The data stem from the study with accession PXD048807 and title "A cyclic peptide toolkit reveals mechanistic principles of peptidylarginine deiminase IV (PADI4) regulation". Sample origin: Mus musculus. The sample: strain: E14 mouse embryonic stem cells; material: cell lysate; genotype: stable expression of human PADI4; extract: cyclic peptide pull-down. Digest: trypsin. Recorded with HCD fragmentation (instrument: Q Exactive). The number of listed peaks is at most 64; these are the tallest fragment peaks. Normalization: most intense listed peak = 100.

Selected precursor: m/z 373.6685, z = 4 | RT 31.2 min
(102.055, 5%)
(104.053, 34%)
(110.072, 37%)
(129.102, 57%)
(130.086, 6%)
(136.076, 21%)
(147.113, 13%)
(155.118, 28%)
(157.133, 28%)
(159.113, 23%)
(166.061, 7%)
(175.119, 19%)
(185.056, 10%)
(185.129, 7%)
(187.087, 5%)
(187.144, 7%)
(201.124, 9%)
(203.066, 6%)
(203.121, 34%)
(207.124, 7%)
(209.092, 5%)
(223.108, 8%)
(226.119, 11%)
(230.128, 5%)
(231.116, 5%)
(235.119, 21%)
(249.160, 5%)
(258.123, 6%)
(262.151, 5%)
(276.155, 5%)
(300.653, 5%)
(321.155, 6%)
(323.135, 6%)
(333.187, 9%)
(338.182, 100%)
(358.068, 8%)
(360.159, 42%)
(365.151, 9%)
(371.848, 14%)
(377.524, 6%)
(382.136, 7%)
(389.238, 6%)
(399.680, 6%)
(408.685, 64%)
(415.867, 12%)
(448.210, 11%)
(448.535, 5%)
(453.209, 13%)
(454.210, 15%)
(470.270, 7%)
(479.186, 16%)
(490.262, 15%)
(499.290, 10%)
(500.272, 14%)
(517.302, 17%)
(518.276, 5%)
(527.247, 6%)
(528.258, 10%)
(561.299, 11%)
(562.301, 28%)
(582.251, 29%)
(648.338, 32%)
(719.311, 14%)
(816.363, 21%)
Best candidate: MDDKSVPHEDYR [very high]
Modifications: none; Elemental formula: C62H94N18O23S; Mass error: -0.7 ppm; Explained intensity: 49%; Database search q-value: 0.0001; Neutral mass: 1490.645 Da; Stretches of unproven order: K4-V6
Marked peaks: y1 = 175.119, y2 = 338.182, y3 = 453.209, y4 = 582.251, y5 = 719.311, y5^2 = 360.159, y6 = 816.363, y6^2 = 408.685, y9^3 = 377.524, y10^3 = 415.867, y11^3 = 454.210, y2-17 = 321.155, y6-18^2 = 399.680, int PH-28 = 207.124, int PH = 235.119, int HED = 382.136, int PHED = 479.186, imm E = 102.055, imm M = 104.053, imm H = 110.072, imm Y = 136.076